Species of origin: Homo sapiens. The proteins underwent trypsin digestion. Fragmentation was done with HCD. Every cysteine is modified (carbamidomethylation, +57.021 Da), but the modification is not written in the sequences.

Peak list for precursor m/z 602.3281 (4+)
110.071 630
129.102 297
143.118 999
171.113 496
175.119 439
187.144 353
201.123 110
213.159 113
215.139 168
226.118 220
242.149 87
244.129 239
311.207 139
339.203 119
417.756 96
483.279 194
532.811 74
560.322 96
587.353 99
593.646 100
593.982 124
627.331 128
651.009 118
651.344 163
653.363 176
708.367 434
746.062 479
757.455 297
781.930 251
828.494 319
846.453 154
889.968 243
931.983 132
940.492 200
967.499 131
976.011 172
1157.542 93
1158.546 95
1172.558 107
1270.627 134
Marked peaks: {"175.119": "y1", "226.118": "b3-H2O", "244.129": "b3", "339.203": "b4-H2O", "417.756": "y6²⁺", "560.322": "y9²⁺", "593.646": "y15³⁺", "593.982": "y15³⁺ 13C", "627.331": "y16³⁺", "651.009": "y17³⁺", "651.344": "y17³⁺ 13C", "653.363": "y10²⁺", "781.930": "y13²⁺", "846.453": "y14²⁺", "889.968": "y15²⁺", "931.983": "y16-NH3²⁺", "940.492": "y16²⁺", "967.499": "y17-NH3²⁺", "976.011": "y17²⁺"}
Possible peptides:
1) AATIVATSEGSLWGLDRVTFRR (prob. 90%)
Mods: none
Formula: C106H172N32O32
Theoretical neutral mass: 2405.2815 Da
Precursor mass error: +0.7 ppm
Intensity explained: 37%
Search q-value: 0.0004
Protein match: cAMP-dependent protein kinase type II-alpha regulatory subunit (PRKAR2A, P13861)
Observed mass: 2405.283 Da
Order taken from the database: A1-T3, I4-V5, G10-L12, G14-D16, R17-R21